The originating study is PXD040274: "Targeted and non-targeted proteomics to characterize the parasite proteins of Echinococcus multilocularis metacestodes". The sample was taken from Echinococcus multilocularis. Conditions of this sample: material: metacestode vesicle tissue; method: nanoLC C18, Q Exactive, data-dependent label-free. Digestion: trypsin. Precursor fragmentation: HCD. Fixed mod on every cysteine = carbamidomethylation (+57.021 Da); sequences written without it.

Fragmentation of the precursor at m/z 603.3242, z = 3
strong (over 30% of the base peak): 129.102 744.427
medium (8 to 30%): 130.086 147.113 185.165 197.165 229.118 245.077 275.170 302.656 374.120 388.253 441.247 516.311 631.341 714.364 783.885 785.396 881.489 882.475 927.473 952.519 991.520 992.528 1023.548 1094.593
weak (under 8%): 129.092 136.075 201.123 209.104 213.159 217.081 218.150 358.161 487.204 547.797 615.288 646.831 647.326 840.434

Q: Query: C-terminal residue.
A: Lysine, i.e. K.

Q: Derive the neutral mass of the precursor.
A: Taking the proton mass 1.00728 off the m/z and then multiplying by 3 gives 1806.951 Da.

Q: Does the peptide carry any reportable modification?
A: None.

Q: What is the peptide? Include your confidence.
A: KLDEEVAAAHLDQLGAK
ID confidence: almost certain, 99%
Other candidates: nothing close

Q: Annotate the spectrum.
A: [(147.113, "y1"), (218.150, "y2"), (275.170, "y3"), (388.253, "y4"), (516.311, "y5"), (631.341, "y6"), (744.427, "y7"), (881.489, "y8"), (441.247, "y8^2"), (952.519, "y9"), (1023.548, "y10"), (1094.593, "y11"), (547.797, "y11^2"), (783.885, "y15^2"), (840.434, "y16^2"), (615.288, "b5"), (714.364, "b6"), (785.396, "b7"), (927.473, "b9"), (646.831, "b12^2"), (129.102, "y1-18"), (130.086, "y1-17"), (201.123, "y2-17"), (209.104, "internal AH"), (217.081, "internal DE-28"), (229.118, "internal LD"), (245.077, "internal DE"), (358.161, "internal LDE"), (374.120, "internal DEE"), (487.204, "internal LDEE")]

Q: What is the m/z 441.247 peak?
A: It is y8^2 at m/z 441.247: the last 8 residues (HLDQLGAK), charge 2+.